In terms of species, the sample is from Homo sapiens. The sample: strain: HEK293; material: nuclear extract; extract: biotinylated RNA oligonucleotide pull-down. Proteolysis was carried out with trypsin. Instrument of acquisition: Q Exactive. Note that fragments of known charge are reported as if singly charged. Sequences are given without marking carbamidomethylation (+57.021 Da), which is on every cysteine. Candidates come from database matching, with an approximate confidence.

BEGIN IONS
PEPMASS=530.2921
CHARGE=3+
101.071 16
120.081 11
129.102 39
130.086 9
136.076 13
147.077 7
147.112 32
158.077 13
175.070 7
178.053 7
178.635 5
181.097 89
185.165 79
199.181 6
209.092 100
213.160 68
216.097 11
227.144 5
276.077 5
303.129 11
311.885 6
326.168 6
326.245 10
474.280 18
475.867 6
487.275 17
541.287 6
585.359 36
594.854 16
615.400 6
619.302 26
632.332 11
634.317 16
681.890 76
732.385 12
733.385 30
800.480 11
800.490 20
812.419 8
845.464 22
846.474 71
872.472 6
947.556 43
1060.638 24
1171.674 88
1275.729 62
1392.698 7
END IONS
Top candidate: EPSSQLFSKPEVIK, probability 99%
Calculated monoisotopic mass: 1587.8508 Da; Neutral mass: 1587.854 Da; Stretches of unproven order: S8-K9, P10-I13
Explained peaks:
  147.112 y1
  585.359 y5
  800.490 y7
  947.556 y8
  474.280 y8²⁺
  1060.638 y9
  594.854 y10²⁺
  1275.729 y11
  681.890 y12²⁺
  487.275 y13³⁺
  129.102 y1-H2O
  130.086 y1-NH3
  1171.674 y10-NH3
  209.092 b2-H2O
  147.077 int(SS-CO)
  175.070 int(SS)
  185.165 int(VI-CO)
  213.160 int(VI)
  216.097 int(SQ)
  303.129 int(SSQ)
  101.071 immonium Q
  120.081 immonium F